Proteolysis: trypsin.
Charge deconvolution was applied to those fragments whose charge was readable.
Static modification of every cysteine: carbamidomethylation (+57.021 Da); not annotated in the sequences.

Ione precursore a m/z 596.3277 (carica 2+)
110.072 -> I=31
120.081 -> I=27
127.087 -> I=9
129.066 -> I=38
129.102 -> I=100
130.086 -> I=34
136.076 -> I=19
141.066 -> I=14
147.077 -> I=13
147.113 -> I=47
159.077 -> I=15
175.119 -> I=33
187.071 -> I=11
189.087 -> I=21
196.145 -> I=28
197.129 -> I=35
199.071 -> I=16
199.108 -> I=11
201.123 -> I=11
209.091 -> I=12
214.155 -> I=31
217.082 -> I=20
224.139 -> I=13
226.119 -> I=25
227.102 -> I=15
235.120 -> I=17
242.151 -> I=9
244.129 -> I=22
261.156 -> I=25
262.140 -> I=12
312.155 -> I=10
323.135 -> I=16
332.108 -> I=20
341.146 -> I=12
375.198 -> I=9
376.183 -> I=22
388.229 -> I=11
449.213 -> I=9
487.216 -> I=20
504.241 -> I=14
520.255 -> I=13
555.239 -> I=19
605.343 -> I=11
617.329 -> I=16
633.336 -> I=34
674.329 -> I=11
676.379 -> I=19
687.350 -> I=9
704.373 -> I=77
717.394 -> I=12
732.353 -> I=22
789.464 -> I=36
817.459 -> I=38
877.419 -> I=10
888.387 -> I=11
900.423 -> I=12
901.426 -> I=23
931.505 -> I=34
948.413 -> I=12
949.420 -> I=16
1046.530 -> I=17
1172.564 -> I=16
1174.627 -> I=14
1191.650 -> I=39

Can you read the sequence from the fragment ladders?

Precursor m/z 596.3277 at 2+ works out to 1190.641 Da neutral mass.

The y series is read from the C-terminus and starts from water plus a proton (19.018):
y1 147.113: +128.095 = K
y2 261.156: +114.043 = N
y3 375.198: +114.042 = N
Interval from the last y ion to the full peptide (MH+): 816.45 = a gap that this step does not resolve

In the b series, reading runs from the N-terminus and begins at a proton (1.007):
b? 449.213: +448.206 = a gap that this step does not resolve
b? 520.255: +71.042 = A
b? 633.336: +113.081 = L/I
b? 704.373: +71.037 = A
b? 817.459: +113.086 = L/I
b? 931.505: +114.046 = N
Taking water and the last b ion from MH+ leaves 242.13 = a gap that could be E + L/I, or K + N

Putting the steps together: [gap 448.206]ALALNNK. This is not a full sequence. L = Leu or Ile.

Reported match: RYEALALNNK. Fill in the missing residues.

Gap 448.206 -> RYE (448.207)
The peptide's calculated mass is 1190.641 Da.

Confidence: near certain, 99%
Assignments:
  147.11 y1
  261.16 y2
  375.20 y3
  449.21 b3
  520.26 b4
  633.34 b5
  704.37 b6
  817.46 b7
  931.51 b8
  129.10 y1-H2O
  130.09 y1-NH3
  244.13 y2-NH3
  687.35 b6-NH3
  605.34 a5
  676.38 a6
  789.46 a7
  1191.65 parent
  136.08 imm(Y)